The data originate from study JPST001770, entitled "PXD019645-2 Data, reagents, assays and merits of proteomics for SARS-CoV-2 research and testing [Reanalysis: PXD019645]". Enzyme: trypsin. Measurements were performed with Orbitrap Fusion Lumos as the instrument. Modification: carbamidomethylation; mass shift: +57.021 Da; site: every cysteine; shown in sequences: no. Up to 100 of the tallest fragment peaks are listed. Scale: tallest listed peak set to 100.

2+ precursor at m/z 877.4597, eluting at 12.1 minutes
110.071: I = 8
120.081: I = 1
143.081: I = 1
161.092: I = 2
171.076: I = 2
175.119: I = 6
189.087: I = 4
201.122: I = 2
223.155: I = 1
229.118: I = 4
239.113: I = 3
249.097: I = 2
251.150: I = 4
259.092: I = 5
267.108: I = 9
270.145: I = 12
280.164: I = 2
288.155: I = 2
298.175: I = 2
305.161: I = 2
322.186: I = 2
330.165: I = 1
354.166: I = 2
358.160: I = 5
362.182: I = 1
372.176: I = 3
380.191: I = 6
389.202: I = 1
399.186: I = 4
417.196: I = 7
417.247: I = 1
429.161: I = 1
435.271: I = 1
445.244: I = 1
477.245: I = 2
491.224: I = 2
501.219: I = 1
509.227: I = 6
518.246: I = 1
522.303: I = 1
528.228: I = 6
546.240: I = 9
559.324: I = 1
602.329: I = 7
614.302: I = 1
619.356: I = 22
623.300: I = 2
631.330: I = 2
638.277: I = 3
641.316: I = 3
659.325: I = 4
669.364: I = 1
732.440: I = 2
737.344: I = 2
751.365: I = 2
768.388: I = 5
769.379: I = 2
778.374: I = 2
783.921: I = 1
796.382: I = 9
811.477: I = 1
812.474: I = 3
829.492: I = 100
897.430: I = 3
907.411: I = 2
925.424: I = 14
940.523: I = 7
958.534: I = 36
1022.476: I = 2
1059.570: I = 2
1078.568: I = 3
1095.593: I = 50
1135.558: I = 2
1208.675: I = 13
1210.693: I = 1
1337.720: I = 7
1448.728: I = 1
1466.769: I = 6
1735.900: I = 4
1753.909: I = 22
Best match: STVEELHEPIPSLFR 99%
PTMs: none; Error: +0.1 ppm; Share of listed intensity explained: 92%; Backbone bonds with an ion: 13 of 14; Order taken from the database: S1-T2
Ions assigned: 110.071 immonium H, 120.081 immonium F, 161.092 a2, 171.076 b2-H2O, 175.119 y1, 189.087 b2, 201.122 internal TV, 223.155 internal LH-CO, 229.118 internal VE, 239.113 internal HE-CO, 249.097 internal HE-H2O, 251.150 internal LH, 259.092 internal EE, 267.108 internal HE, 270.145 b3-H2O, 280.164 internal IPS-H2O, 288.155 b3, 298.175 internal IPS, 305.161 y2-NH3, 322.186 y2, 330.165 internal TVE, 354.166 internal EEL-H2O, 358.160 internal VEE, 362.182 internal ELH-H2O, 372.176 internal EEL, 380.191 internal ELH, 389.202 a4, 399.186 b4-H2O, 417.196 b4, 435.271 y3, 445.244 internal PSLF, 477.245 internal LHEP, 518.246 a5, 522.303 y4, 528.228 b5-H2O, 546.240 b5, 602.329 y5-NH3, 619.356 y5, 631.330 a6, 641.316 b6-H2O, 659.325 b6, 669.364 y11++, 732.440 y6, 768.388 a7, 778.374 b7-H2O, 796.382 b7, 811.477 y7-H2O, 829.492 y7, 897.430 a8, 907.411 b8-H2O, 925.424 b8, 940.523 y8-H2O, 958.534 y8, 1022.476 b9, 1078.568 y9-NH3, 1095.593 y9, 1135.558 b10, 1208.675 y10, 1337.720 y11, 1466.769 y12, 1753.909 p